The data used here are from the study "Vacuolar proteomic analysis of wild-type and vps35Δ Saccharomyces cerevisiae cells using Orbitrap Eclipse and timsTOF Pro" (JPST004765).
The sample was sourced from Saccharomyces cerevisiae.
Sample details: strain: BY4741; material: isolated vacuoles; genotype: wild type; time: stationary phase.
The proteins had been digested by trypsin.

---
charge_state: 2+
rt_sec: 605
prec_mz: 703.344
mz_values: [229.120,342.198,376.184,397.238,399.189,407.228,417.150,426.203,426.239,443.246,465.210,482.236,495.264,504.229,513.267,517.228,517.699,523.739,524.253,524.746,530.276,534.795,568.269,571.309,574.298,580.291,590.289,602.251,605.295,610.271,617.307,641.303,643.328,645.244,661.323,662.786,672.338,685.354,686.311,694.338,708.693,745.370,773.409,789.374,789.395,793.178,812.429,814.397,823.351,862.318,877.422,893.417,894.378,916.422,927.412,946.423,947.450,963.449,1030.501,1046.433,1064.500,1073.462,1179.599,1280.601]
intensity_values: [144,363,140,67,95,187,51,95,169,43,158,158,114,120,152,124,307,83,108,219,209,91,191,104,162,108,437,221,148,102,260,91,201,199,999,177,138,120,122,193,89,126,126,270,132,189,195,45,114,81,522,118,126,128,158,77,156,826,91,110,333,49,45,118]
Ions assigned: 574.298 [y5+]; 661.323 [y6+]; 789.395 [y7+]; 963.449 [y9+]; 482.236 [y9++]; 1064.500 [y10+]; 229.120 [b2+]; 342.198 [b3+]; 443.246 [b4+]; 530.276 [b5+]; 617.307 [b6+]; 745.370 [b7+]; 643.328 [y6-H2O+]; 946.423 [y9-NH3+]; 523.739 [y10-H2O++]; 580.291 [y11-H2O++]; 814.397 [b8-H2O+]; 694.338 [p-H2O++]
Possible peptides:
1. EVLTSSQSGDNLR, probability 90%
Chemical formula: C56H96N18O24
Matched intensity: 39%
Bond coverage: 7 of 12
Protein match: Bile pigment transporter 1 (BPT1, P14772)
Position in protein: 628-640
Organism: Saccharomyces cerevisiae
Measured neutral mass: 1404.673 Da
Order not fixed by the main ion series: E1-V2, G9-R13